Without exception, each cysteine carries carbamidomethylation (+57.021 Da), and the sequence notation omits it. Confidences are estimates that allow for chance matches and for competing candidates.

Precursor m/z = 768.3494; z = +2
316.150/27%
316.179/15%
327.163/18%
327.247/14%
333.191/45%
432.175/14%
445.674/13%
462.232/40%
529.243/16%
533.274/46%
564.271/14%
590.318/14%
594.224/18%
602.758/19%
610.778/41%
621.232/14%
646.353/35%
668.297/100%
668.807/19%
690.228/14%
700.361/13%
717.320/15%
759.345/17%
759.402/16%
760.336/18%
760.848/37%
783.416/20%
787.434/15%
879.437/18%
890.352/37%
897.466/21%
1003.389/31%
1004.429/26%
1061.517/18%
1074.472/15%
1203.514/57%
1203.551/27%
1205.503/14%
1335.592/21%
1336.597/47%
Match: SLDCYNHLAEWK, probability 0.99
Mods: only the fixed ones
Elemental formula: C68H98N18O21S
Matched intensity: 56%
Bonds covered: 8 of 11
Observed mass: 1534.684 Da
Peptide ends: one end was not made by the enzyme
Order not shown by the fragments: S1-L2, C4-Y5, W11-K12
Fragment matches:
| m/z | ion |
|---|---|
| 333.191 | y2 |
| 462.232 | y3 |
| 533.274 | y4 |
| 646.353 | y5 |
| 783.416 | y6 |
| 897.466 | y7 |
| 610.778 | y9++ |
| 1335.592 | y10 |
| 668.297 | y10++ |
| 316.150 | b3 |
| 890.352 | b7 |
| 445.674 | b7++ |
| 1074.472 | b9 |
| 1203.514 | b10 |
| 879.437 | y7-H2O |
| 621.232 | b5-H2O |
| 759.345 | precursor-H2O++ |

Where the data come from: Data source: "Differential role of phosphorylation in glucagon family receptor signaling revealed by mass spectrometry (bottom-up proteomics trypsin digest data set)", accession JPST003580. Taxonomy: Homo sapiens. Experimental condition: strain: FreeStyle 293-F; material: cells; treatment: biotinylated GCGR agonist; dose: 1 µM; time: 10 min. The proteins were cleaved with trypsin.